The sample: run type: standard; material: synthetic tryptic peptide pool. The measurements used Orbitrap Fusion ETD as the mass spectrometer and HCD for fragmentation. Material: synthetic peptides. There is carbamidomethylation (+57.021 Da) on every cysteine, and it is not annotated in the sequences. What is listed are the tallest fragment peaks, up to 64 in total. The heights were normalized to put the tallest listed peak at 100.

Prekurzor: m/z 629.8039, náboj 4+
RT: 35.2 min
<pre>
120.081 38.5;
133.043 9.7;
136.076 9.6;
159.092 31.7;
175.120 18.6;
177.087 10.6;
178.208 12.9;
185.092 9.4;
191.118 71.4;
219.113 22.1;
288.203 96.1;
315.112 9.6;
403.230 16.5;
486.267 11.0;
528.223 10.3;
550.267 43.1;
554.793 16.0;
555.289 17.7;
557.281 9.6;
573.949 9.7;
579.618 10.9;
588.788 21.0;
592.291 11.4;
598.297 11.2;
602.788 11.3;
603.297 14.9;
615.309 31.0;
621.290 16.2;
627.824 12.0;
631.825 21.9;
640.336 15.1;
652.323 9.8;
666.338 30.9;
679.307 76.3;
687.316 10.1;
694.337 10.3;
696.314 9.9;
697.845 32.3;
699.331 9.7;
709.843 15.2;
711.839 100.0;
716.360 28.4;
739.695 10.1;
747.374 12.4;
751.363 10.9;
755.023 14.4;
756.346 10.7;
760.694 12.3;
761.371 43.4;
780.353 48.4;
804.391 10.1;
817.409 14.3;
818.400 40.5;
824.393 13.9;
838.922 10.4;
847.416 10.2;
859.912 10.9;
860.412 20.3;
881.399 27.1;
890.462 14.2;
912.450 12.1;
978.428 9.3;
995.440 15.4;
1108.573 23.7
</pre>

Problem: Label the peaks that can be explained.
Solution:
y1 175.120
y2 288.203
y3 403.230
y4 550.267
y5 679.307
y6 780.353
y7 881.399
y8 995.440
y17(3+) 666.338
b2 219.113
b6 756.346
b7 912.450
b9 1108.573
b9(2+) 554.793
b11(2+) 631.825
b12(2+) 711.839
b13(2+) 761.371
b14(2+) 818.400
b15(3+) 579.618
y4-CH4SO 486.267
y5-CH4SO 615.309
y6-CH4SO 716.360
y7-CH4SO 817.409
y8-NH3 978.428
y12-NH3(2+) 696.314
b15-H2O(2+) 859.912
b15-NH3(2+) 860.412
a2 191.118
int. PGC 315.112
int. PGCVN 528.223
imm F 120.081
imm C(cam) 133.043
imm W 159.092
b9(2+) 13C 555.289

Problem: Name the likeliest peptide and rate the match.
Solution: AFWDVHRPVPGCVNTTEM[+15.9949]DIR (confidence 0.99)